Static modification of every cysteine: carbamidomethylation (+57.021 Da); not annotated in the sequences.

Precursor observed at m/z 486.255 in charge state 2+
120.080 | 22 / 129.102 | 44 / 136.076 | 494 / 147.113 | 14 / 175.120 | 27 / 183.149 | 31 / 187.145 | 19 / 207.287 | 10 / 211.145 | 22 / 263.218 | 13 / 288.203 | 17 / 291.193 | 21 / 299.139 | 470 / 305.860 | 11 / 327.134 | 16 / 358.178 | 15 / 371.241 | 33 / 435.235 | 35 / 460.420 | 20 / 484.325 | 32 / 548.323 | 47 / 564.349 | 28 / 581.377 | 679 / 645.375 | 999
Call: YYPLM[Oxidation]IR
Chance of being right: 0.98
Mods: oxidation on M5 | Chemical formula: C46H70N10O11S | Calculated mass: 970.4946 Da | Protein: Multidrug resistance protein 1 (PF3D7_0523000, Q7K6A5)
Labelled peaks: {"175.120": "y1", "288.203": "y2", "435.235": "y3", "548.323": "y4", "645.375": "y5", "327.134": "b2", "371.241": "y3-64", "484.325": "y4-64", "581.377": "y5-64", "299.139": "a2", "183.149": "PL-28 internal", "211.145": "PL internal", "358.178": "PLM[Oxidation] internal", "136.076": "imm. Y"}

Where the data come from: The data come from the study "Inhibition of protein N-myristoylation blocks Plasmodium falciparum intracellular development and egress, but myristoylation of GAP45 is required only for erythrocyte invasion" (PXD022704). organism=Plasmodium falciparum 3D7. Sample details: strain: 3D7; material: schizont-stage parasites (saponin-lysed infected erythrocytes); treatment: vehicle (DMSO); time: 11 hours labelling, 34 to 45 hours post-invasion; medium: RPMI 1640 with Albumax II; extract: YnMyr-labelled proteins, neutravidin enriched. Digestion of the proteins employed trypsin. Instrument = Q Exactive.